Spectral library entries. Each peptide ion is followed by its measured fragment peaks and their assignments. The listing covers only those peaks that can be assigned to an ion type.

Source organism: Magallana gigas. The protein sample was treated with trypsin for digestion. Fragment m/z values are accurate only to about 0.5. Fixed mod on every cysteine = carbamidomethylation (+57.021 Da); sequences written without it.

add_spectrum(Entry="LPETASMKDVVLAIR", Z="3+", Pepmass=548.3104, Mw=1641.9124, peak_list={288.3: (31, "y(2)"), 472.4: (177, "y(4)"), 510.8: (999, "y(14)(3+)"), 536.7: (91, "b(10)(2+)"), 571.4: (136, "y(5)"), 586.4: (96, "b(11)(2+)"), 599.4: (22, "b(6)"), 652.6: (109, "y(12)(2+) or y(6)-H2O"), 670.5: (39, "y(6)"), 717.1: (387, "y(13)(2+)"), 730.5: (27, "b(7)"), 765.7: (507, "y(14)(2+)"), 785.5: (82, "y(7)"), 786.5: (24, "y(7)+i")})
Confidence: 99%

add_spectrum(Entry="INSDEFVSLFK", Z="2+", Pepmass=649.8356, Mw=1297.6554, peak_list={228.2: (74, "b(2)"), 294.3: (35, "y(2)"), 407.4: (28, "y(3)"), 413.2: (27, "b(4)-NH3"), 430.3: (22, "b(4)"), 494.4: (217, "y(4)"), 495.4: (28, "y(4)+i"), 559.3: (36, "b(5)"), 593.4: (132, "y(5)"), 594.4: (22, "y(5)+i"), 641.0: (999, "p-H2O(2+)"), 740.5: (119, "y(6)"), 788.5: (56, "b(7)-NH3"), 789.4: (30, "b(7)-NH3+i"), 805.5: (75, "b(7)"), 869.5: (91, "y(7)"), 870.5: (33, "y(7)+i"), 984.6: (80, "y(8)"), 988.6: (43, "b(9)-NH3"), 1053.6: (33, "y(9)-H2O"), 1071.6: (465, "y(9)"), 1072.5: (157, "y(9)+i"), 1152.7: (26, "b(10)"), 1185.7: (58, "y(10)"), 1186.6: (22, "y(10)+i")})
Confidence: 99%

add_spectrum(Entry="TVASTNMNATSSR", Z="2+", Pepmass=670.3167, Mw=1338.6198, peak_list={201.1: (89, "b(2)"), 262.3: (49, "y(2)"), 272.2: (119, "b(3)"), 349.3: (180, "y(3)"), 359.2: (52, "b(4)"), 442.3: (97, "b(5)-H2O"), 450.3: (282, "y(4)"), 451.3: (36, "y(4)+i"), 482.5: (160, "y(9)-H2O(2+)"), 521.2: (187, "y(5)"), 522.3: (40, "y(5)+i"), 556.3: (107, "b(6)-H2O"), 561.5: (314, "y(11)-H2O(2+)"), 570.4: (999, "y(11)(2+)"), 574.4: (41, "b(6)"), 635.4: (498, "y(6)"), 636.4: (108, "y(6)+i"), 661.5: (869, "p-H2O(2+)"), 687.4: (43, "b(7)-H2O"), 688.4: (66, "b(7)-NH3"), 705.4: (60, "b(7)"), 749.3: (40, "y(7)-NH3"), 766.4: (286, "y(7)"), 767.4: (97, "y(7)+i"), 872.4: (38, "b(9)-H2O"), 873.4: (56, "b(9)-NH3"), 880.4: (393, "y(8)"), 881.4: (122, "y(8)+i"), 890.4: (93, "b(9)"), 891.4: (42, "b(9)+i"), 973.5: (56, "b(10)-H2O"), 981.4: (261, "y(9)"), 982.4: (108, "y(9)+i"), 991.5: (75, "b(10)"), 992.4: (35, "b(10)+i"), 1068.4: (416, "y(10)"), 1069.5: (144, "y(10)+i"), 1122.5: (64, "y(11)-NH3"), 1139.5: (621, "y(11)"), 1140.5: (250, "y(11)+i")})
Confidence: 99%

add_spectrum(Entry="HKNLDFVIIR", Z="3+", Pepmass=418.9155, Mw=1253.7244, peak_list={157.2: (186, "y(1)-H2O"), 175.2: (102, "y(1)"), 288.3: (178, "y(2)"), 304.8: (388, "b(5)(2+)"), 352.3: (389, "a(3)"), 378.4: (322, "b(6)(2+)"), 401.3: (999, "y(3)"), 402.4: (191, "y(3)+i"), 493.3: (75, "b(4)"), 500.3: (380, "y(4)"), 501.3: (111, "y(4)+i"), 559.3: (195, "y(9)(2+)"), 608.3: (162, "b(5)"), 647.5: (312, "y(5)"), 648.5: (68, "y(5)+i")})
Confidence: 99%

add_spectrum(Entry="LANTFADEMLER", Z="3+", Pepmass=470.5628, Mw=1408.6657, peak_list={304.2: (463, "y(2)"), 309.7: (142, "b(6)(2+)"), 339.4: (144, "y(5)(2+)"), 396.6: (379, "y(6)(2+)"), 417.3: (999, "y(3)"), 418.3: (139, "y(3)+i"), 547.2: (283, "b(5)"), 548.3: (514, "y(4)"), 553.9: (280, "b(10)(2+)"), 618.2: (522, "b(6) or b(11)(2+)"), 677.3: (349, "y(5)"), 678.3: (133, "y(5)+i"), 792.3: (142, "y(6)"), 862.4: (541, "b(8)"), 993.4: (175, "b(9)")})
Confidence: 99%